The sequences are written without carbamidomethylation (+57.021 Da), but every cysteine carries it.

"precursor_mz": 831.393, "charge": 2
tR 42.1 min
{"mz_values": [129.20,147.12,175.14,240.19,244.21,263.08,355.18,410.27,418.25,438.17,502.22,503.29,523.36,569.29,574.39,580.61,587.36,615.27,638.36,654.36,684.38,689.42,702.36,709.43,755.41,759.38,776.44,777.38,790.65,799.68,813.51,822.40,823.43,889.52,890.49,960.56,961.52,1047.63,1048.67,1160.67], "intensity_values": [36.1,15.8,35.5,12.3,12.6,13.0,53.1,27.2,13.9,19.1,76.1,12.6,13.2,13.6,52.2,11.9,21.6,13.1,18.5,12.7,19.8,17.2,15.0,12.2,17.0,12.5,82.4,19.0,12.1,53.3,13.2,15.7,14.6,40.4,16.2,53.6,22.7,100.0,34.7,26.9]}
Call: (pyro)-QQDM(ox)LSAISDGVKDR (confident, 99%)
Modified residues: cyclisation to pyroglutamate on the N-terminus and oxidation on M4
Formula: C67H112N20O27S
Matched intensity: 74%
Bond coverage: 11 of 14
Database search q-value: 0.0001
Species: Exaiptasia diaphana
Observed mass: 1660.771 Da
Order not shown by the fragments: Q1-Q2, G11-V12, K13-D14
Peak labels: y1 (175.14), b2 (240.19), b3 (355.18), y3 (418.25), b4 (502.22), b4 iso1 (503.29), y5 (574.39), a5 (587.36), b5 (615.27), y12++ (654.36), b6-H2O (684.38), y6 (689.42), b6 (702.36), b7-H2O (755.41), y7-NH3 (759.38), y7 (776.44), y7 iso1 (777.38), precursor-H2O++ (822.40), y8 (889.52), y8 iso1 (890.49), y9 (960.56), y9 iso1 (961.52), y10 (1047.63), y10 iso1 (1048.67), y11 (1160.67)

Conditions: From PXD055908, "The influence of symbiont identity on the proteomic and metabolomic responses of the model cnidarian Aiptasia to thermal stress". organism=Exaiptasia diaphana. Sample conditions: material: host tissue fraction (symbionts removed). Peptides were generated by digestion with trypsin. Mass spectrometer Orbitrap Fusion Lumos, fragmentation HCD. MS2 resolution: low (0.5 m/z tolerance).